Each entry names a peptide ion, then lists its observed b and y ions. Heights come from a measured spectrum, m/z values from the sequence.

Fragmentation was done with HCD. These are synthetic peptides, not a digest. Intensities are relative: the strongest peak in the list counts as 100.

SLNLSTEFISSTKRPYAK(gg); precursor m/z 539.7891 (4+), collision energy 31
* 201.123, 51 (b2)
* 261.156, 11 (y1)
* 315.166, 28 (b3)
* 332.193, 5 (y2)
* 428.250, 5 (b4)
* 471.261, 3 (y11(3+))
* 489.280, 5 (y7(2+))
* 515.282, 2 (b5)
* 532.796, 7 (y8(2+))
* 547.958, 3 (y13(3+))
* 576.312, 28 (y9(2+))
* 576.969, 3 (y14(3+))
* 592.309, 9 (y4)
* 616.330, 2 (b6)
* 632.854, 19 (y10(2+))
* 704.870, 2 (b13(2+))
* 706.388, 39 (y11(2+))
* 748.410, 7 (y5)
* 770.910, 29 (y12(2+))
* 821.433, 37 (y13(2+))
* 831.446, 2 (b15(2+))
* 864.949, 100 (y14(2+))
* 876.505, 3 (y6)
* 912.978, 4 (b16(2+))
* 921.491, 14 (y15(2+))
* 977.553, 3 (y7)
* 1064.585, 4 (y8)
* 1151.617, 11 (y9)
* 1264.701, 2 (y10)

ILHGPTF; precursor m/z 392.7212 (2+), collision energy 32
* 166.086, 100 (y1)
* 227.175, 3 (b2)
* 267.134, 12 (y2)
* 364.187, 2 (y3)
* 364.234, 34 (b3)
* 421.208, 3 (y4)
* 421.256, 17 (b4)
* 518.309, 3 (b5)
* 558.267, 6 (y5)
* 619.356, 12 (b6)
* 671.351, 9 (y6)

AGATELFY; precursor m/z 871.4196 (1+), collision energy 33
* 129.066, 11 (b2)
* 182.081, 7 (y1)
* 200.103, 27 (b3)
* 301.151, 42 (b4)
* 329.150, 54 (y2)
* 430.193, 100 (b5)
* 442.234, 14 (y3)
* 543.277, 49 (b6)
* 571.276, 4 (y4)
* 672.324, 24 (y5)
* 690.346, 8 (b7)

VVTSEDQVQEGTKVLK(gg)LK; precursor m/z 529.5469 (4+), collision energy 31
* 147.113, 12 (y1)
* 199.144, 33 (b2)
* 260.197, 7 (y2)
* 300.192, 8 (b3)
* 421.795, 5 (y6(2+))
* 500.829, 25 (y8(2+))
* 502.335, 12 (y3)
* 516.266, 10 (b5)
* 565.351, 48 (y9(2+))
* 615.419, 18 (y4)
* 619.330, 5 (b16(3+))
* 629.380, 100 (y10(2+))
* 631.293, 11 (b6)
* 678.914, 70 (y11(2+))
* 714.487, 15 (y5)
* 742.943, 16 (y12(2+))
* 759.352, 23 (b7)
* 800.457, 27 (y13(2+))
* 864.978, 23 (y14(2+))
* 908.494, 19 (y15(2+))
* 1000.651, 7 (y8)
* 1129.694, 5 (y9)

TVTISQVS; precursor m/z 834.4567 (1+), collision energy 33
* 106.050, 6 (y1)
* 201.123, 54 (b2)
* 205.118, 6 (y2)
* 302.171, 100 (b3)
* 333.177, 5 (y3)
* 415.255, 11 (b4)
* 420.209, 6 (y4)
* 502.287, 11 (b5)
* 630.346, 10 (b6)
* 634.341, 2 (y6)
* 729.414, 7 (b7)

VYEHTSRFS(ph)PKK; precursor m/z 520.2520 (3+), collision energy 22
* 147.113, 13 (y1)
* 263.139, 24 (b2)
* 372.261, 13 (y3)
* 392.182, 7 (b3)
* 421.718, 2 (y6(2+))
* 465.234, 5 (y7(2+))
* 510.749, 21 (b8(2+))
* 515.758, 11 (y8(2+))
* 529.241, 3 (b4)
* 584.287, 33 (y9(2+))
* 594.248, 2 (b9(2+))
* 630.288, 3 (b5)
* 648.808, 100 (y10(2+))
* 706.822, 33 (b11(2+))
* 730.340, 55 (y11(2+))